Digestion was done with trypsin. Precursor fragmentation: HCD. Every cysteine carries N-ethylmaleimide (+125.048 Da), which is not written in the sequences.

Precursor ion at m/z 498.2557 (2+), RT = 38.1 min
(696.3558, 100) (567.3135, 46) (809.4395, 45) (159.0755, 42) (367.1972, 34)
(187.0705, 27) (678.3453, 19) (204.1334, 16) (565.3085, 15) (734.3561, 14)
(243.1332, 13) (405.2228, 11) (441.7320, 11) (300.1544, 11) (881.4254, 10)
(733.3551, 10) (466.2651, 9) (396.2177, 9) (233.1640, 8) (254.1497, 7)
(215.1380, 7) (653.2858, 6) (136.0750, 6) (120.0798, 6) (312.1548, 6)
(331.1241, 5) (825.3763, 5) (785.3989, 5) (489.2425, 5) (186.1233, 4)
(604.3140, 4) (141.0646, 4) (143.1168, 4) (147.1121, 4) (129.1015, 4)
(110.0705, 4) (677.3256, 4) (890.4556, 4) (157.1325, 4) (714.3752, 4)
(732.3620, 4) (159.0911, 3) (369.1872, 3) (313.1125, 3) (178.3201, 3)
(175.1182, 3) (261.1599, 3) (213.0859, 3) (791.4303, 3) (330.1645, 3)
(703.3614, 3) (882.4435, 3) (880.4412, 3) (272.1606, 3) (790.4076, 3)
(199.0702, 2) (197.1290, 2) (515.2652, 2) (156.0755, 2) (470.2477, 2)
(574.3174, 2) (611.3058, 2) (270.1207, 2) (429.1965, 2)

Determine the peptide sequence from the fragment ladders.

Precursor m/z 498.2557, charge 2+, neutral mass 994.497 Da.

With water plus a proton (19.018) as the starting point, the y ladder from the C-terminus reads:
y1 147.1121: +128.0943 = K
y2 204.1334: +57.0213 = G
y3 367.1972: +163.0638 = Y
y4 466.2651: +99.0679 = V
y5 567.3135: +101.0484 = T
y6 696.3558: +129.0423 = E
y7 809.4395: +113.0837 = L/I
End of the y ladder to MH+: 186.06 = possibly W, or A + D, or E + G (order not shown)

b series (read from the N-terminus; start 1.007, a proton):
b ion 187.0705: +186.0632 = possibly W, or A + D, or E + G (order not shown)
b ion 300.1544: +113.0839 = L/I
b ion 429.1965: +129.0421 = E

Combined: [186.0632]LETVYGK. These steps give only the mass of each gap. Each L may be isoleucine.

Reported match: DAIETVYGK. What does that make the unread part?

DA accounts for the 186.0632 gap (calc. 186.064).
Peptide mass: 994.497 Da (calculated).

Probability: 99%
Fragment annotation: 129.10 = y1-H2O, 136.08 = imm. Y, 147.11 = y1, 159.08 = a2, 186.12 = y2-H2O, 187.07 = b2, 204.13 = y2, 215.14 = int. IE-CO, 243.13 = int. IE, 272.16 = a3, 300.15 = b3, 312.15 = int. ETV-H2O, 330.16 = int. ETV, 367.20 = y3, 396.22 = y7-H2O 2+, 405.22 = y7 2+, 429.20 = b4, 466.27 = y4, 567.31 = y5, 611.31 = b6-H2O, 678.35 = y6-H2O, 696.36 = y6, 791.43 = y7-H2O, 809.44 = y7